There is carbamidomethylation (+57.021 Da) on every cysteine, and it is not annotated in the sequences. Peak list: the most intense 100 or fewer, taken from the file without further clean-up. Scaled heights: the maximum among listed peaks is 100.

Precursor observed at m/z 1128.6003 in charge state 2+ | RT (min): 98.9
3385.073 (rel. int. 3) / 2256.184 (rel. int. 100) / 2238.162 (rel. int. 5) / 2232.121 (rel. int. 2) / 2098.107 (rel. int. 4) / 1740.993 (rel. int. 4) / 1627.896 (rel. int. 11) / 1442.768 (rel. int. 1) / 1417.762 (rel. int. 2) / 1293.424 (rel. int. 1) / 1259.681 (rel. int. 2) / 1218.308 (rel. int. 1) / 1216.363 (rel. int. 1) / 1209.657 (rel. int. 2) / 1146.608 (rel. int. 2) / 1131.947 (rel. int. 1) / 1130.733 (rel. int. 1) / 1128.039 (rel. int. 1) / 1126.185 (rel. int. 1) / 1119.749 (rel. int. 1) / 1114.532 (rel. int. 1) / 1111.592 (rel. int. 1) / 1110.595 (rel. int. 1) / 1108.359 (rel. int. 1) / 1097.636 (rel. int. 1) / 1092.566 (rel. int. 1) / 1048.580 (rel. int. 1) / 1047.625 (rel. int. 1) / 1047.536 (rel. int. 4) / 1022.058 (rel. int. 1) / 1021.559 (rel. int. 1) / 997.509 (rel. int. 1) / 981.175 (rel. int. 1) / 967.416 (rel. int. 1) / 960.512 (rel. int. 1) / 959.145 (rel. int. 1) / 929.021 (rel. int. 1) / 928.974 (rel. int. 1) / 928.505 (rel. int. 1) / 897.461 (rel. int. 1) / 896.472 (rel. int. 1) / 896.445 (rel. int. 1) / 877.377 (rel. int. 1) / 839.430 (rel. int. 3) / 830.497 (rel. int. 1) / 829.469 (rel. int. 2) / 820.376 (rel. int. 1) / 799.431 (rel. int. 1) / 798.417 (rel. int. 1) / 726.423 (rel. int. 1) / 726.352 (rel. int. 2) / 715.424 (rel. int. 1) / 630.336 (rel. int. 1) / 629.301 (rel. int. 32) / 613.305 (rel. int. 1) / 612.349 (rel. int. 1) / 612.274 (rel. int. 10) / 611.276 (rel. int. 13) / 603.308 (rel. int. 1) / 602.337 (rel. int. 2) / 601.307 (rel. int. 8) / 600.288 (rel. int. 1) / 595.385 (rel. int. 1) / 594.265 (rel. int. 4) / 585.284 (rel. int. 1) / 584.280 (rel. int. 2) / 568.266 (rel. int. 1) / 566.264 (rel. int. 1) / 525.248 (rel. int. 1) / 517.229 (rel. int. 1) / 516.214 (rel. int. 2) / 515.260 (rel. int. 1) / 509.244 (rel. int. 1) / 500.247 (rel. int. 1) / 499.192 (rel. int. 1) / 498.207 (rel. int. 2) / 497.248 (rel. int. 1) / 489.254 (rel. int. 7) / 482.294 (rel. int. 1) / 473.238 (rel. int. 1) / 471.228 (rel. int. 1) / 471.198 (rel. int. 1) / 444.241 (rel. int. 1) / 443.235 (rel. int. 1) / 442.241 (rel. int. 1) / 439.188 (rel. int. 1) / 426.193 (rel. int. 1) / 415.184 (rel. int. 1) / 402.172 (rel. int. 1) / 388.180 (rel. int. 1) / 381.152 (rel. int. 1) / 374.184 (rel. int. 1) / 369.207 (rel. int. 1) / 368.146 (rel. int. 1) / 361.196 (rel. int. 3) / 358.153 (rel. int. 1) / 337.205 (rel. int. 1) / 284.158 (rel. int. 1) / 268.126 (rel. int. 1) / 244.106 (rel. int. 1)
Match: SAGWNIPIGTLVSMNLIQWR
Confidence in the match: secure, 99%
PTMs: none
Elemental formula: C103H162N28O27S
Calculated monoisotopic mass: 2255.1885 Da
Error: -1.1 ppm
Intensity explained: 74%
Bond coverage: 16 of 19
From protein: Serotransferrin (tfa, A0A8D0AFZ3)
Residues: 133-152
Order not shown by the fragments: S1-A2, G3-W4, W19-R20
Peak identities:
y_2 361.20
y_3 489.25
y_4 602.34
y_5 715.42
y_6 829.47
y_7 960.51
y_8 1047.54
y_9 1146.61
y_10 1259.68
y_10^2 630.34
y_12 1417.76
y_14 1627.90
y_15 1740.99
y_18 2098.11
b_4 402.17
b_5 516.21
b_6 629.30
b_7 726.35
b_8 839.43
b_9 896.45
b_10 997.51
b_11 1110.60
b_12 1209.66
b_5-H2O 498.21
b_5-NH3 499.19
b_11-H2O 1092.57
a_6 601.31
precursor 2256.18
int. PIGTL 482.29
b_11 iso1 1111.59

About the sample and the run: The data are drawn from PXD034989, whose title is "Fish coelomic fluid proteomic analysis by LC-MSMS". The digest was prepared with trypsin. Instrument used: timsTOF Pro.